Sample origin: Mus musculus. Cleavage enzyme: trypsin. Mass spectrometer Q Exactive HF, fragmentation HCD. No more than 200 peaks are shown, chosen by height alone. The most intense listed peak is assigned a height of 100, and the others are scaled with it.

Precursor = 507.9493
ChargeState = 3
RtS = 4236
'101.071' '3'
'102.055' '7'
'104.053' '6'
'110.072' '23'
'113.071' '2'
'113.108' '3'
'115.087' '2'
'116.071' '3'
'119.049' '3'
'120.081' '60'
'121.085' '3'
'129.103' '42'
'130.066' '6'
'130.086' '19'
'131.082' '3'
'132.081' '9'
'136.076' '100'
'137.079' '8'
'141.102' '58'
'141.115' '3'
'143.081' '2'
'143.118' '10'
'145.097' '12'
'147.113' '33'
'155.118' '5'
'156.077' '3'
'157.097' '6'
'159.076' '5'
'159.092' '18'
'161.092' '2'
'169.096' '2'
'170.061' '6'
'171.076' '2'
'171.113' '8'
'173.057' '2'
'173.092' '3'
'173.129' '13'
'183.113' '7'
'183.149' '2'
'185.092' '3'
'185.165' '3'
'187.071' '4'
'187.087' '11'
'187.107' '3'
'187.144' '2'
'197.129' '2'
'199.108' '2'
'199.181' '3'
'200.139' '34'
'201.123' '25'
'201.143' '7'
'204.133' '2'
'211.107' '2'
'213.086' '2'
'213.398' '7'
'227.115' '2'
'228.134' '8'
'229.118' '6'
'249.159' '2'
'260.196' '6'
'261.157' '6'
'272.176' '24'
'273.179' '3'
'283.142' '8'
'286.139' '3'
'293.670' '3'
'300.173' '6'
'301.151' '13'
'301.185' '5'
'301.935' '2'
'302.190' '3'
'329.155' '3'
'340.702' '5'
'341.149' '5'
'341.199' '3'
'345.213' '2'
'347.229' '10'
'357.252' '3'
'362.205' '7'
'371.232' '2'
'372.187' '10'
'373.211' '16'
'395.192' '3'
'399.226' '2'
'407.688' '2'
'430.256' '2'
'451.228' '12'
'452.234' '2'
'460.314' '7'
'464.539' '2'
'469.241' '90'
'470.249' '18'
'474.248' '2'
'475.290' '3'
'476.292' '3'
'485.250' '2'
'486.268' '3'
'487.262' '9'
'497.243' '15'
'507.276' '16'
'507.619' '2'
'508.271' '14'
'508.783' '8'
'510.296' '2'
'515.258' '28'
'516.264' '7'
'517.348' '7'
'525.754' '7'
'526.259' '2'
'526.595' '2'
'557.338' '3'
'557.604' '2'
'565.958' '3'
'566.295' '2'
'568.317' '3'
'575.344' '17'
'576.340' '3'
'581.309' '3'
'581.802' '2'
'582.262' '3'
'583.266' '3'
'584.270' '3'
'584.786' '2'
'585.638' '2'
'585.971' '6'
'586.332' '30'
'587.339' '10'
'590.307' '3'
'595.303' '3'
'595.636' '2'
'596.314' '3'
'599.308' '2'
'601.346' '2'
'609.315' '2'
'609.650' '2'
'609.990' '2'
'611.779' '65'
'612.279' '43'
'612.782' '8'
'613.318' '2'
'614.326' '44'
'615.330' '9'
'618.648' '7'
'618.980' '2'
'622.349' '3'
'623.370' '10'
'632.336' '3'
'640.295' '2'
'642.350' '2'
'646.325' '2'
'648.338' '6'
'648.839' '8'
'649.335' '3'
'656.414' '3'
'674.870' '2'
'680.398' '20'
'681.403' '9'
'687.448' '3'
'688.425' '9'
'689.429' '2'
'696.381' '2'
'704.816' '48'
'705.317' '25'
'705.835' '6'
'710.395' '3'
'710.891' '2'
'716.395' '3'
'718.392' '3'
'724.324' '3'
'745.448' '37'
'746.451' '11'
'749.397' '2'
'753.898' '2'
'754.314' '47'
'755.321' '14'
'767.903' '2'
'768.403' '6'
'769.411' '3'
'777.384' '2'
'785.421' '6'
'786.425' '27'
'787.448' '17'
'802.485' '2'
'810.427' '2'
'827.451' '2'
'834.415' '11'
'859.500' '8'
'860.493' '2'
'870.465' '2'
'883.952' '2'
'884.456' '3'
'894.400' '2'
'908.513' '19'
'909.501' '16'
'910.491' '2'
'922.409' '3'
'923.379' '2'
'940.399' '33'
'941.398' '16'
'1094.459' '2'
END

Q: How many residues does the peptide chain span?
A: A total of 14 residues.

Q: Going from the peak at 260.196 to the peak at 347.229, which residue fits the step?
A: The difference is 87.033, which corresponds to serine (S), residue mass 87.032.

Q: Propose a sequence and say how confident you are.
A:
  SRPSSVYGLDLSIK [firm]

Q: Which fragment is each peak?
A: 129.103 = y1-H2O, 130.086 = y1-NH3, 136.076 = immonium Y, 137.079 = immonium Y iso1, 147.113 = y1, 227.115 = b2-NH3, 260.196 = y2, 286.139 = internal GLD, 347.229 = y3, 399.226 = internal GLDL, 460.314 = y4, 474.248 = b9²⁺, 487.262 = a5, 497.243 = b5-H2O, 515.258 = b5, 516.264 = b5 iso1, 575.344 = y5, 586.332 = a6, 587.339 = a6 iso1, 596.314 = b6-H2O, 614.326 = b6, 615.330 = b6 iso1, 688.425 = y6, 689.429 = y6 iso1, 745.448 = y7, 746.451 = y7 iso1, 749.397 = a7, 777.384 = b7, 834.415 = b8, 908.513 = y8

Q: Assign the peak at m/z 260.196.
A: The ion y2 gives the peak at m/z 260.196; it corresponds to the last 2 residues (IK), charge 1+.

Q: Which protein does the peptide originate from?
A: Protein piccolo (Pclo, Q9QYX7), residues 4221 to 4234.

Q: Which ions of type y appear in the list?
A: y1, y2, y3, y4, y5, y6, y7 and y8.

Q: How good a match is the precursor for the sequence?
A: The computed m/z is 507.9472; the error is therefore +4.1 ppm.